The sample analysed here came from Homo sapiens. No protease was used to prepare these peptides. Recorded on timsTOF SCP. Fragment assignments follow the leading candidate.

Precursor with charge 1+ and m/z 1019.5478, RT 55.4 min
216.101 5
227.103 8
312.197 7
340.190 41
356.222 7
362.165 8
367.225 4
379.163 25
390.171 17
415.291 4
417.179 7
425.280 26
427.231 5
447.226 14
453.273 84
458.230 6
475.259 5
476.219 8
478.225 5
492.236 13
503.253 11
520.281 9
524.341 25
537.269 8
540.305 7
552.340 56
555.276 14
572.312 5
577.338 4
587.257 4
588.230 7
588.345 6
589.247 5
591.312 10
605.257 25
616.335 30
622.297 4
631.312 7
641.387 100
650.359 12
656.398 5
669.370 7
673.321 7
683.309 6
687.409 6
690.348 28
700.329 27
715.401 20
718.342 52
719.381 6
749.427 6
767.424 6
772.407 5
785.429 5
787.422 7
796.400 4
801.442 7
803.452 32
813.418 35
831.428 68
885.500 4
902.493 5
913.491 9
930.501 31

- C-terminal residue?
  Alanine, symbol A.

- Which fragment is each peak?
  415.29: y4, 641.39: y6, 216.10: b2, 379.16: b3, 476.22: b4, 605.26: b5, 718.34: b6, 831.43: b7, 930.50: b8, 587.26: b5-H2O, 588.23: b5-NH3, 700.33: b6-H2O, 813.42: b7-H2O, 913.49: b8-NH3, 690.35: a6, 902.49: a8, 340.19: int(PEL), 356.22: int(ELL), 390.17: int(YPE), 453.27: int(PELL), 503.25: int(YPEL), 552.34: int(PELLV)

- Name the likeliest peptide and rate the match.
  - SQYPELLVA: confident

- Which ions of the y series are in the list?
  y4 and y6.

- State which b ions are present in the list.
  b2, b3, b4, b5, b6, b7 and b8.

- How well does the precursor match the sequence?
  Against the calculated m/z of 1019.5408, the error is +6.9 ppm.

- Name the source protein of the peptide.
  Cytoplasmic dynein 1 intermediate chain 2 (DYNC1I2, Q13409), residues 289 to 297.